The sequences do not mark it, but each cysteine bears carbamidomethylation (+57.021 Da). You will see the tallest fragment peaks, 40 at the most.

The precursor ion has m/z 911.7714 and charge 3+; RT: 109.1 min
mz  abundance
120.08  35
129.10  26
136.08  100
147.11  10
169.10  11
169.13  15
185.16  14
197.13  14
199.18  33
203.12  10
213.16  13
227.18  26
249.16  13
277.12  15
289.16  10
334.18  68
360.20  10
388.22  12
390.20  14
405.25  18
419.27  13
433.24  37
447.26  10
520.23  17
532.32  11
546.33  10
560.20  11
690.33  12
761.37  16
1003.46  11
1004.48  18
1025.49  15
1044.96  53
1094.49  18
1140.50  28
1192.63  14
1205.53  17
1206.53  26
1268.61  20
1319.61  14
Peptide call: IGYIVVPSEMDNFKDTYAAVCGAGR
Confidence in the match: 90%
Modified residues: only the fixed ones
Formula: C120H185N31O38S2
Theoretical neutral mass: 2732.2938 Da
Precursor error: -0.5 ppm
Matched intensity: 63%
Backbone bonds with an ion: 11 of 24
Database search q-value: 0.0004
Precursor neutral mass: 2732.292 Da
Explained peaks: 120.08 (Imm-F); 136.08 (Imm-Y); 169.13 (int VP-CO); 185.16 (int IV-CO); 197.13 (int VP); 213.16 (int IV); 334.18 (b3); 360.20 (y4); 419.27 (a4); 433.24 (int GYIV); 447.26 (b4); 520.23 (y5); 546.33 (b5); 560.20 (int PSEMD); 690.33 (y7); 761.37 (y8); 1025.49 (y10); 1044.96 (y19^2+); 1094.49 (y20^2+); 1140.50 (y11); 1268.61 (y12)

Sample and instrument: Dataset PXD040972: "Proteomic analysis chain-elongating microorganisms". Sample conditions: organism: Clostridium kluyveri-dominated enrichment culture; material: cell pellet; medium: mineral medium. Proteins were proteolysed with trypsin. Instrument = Q Exactive; fragmentation = HCD.